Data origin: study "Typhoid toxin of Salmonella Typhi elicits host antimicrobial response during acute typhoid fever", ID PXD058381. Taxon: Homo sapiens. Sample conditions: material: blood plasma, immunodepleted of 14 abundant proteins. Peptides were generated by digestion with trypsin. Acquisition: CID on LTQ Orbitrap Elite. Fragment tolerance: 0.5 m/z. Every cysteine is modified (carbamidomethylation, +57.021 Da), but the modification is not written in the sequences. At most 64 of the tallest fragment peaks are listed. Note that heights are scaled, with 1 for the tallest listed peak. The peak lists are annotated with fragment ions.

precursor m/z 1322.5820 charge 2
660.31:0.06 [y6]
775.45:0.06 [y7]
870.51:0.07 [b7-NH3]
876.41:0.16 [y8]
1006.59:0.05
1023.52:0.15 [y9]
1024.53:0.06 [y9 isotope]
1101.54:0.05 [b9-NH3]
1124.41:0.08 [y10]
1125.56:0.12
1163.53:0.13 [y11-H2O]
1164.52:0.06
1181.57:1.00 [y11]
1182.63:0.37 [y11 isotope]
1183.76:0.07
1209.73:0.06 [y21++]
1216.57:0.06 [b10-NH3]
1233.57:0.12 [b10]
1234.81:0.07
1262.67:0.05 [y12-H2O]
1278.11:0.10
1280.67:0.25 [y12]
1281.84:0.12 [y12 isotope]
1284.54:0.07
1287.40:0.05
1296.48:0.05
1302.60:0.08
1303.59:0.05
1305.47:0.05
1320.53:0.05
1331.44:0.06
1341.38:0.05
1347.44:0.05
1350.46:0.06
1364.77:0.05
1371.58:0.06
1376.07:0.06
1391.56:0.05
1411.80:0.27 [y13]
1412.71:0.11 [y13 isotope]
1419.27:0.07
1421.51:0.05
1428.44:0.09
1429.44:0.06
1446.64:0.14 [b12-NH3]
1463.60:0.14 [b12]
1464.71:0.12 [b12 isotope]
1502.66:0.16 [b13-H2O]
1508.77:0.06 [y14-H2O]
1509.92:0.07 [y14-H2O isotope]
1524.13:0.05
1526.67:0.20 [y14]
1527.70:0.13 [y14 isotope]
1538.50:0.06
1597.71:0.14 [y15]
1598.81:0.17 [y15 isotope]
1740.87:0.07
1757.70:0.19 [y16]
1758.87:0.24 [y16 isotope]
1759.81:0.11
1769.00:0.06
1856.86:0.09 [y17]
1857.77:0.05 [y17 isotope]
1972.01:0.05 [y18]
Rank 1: LLNNW(diox)DVCADMVGTFTDTEDPAK (85%)
Modified residues: dioxidation on W5 | Chemical formula: C112H170N28O42S2 | Calculated monoisotopic mass: 2643.1469 Da | Explained intensity: 73% | Backbone bonds with an ion: 14 of 22 | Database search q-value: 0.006 | Source protein: Retinol-binding protein 4 (RBP4, P02753) | Location: 81-103 | Protein's organism: Homo sapiens | Observed mass: 2643.149 Da | Residues whose order the peaks leave open: N3-W5, T18-K23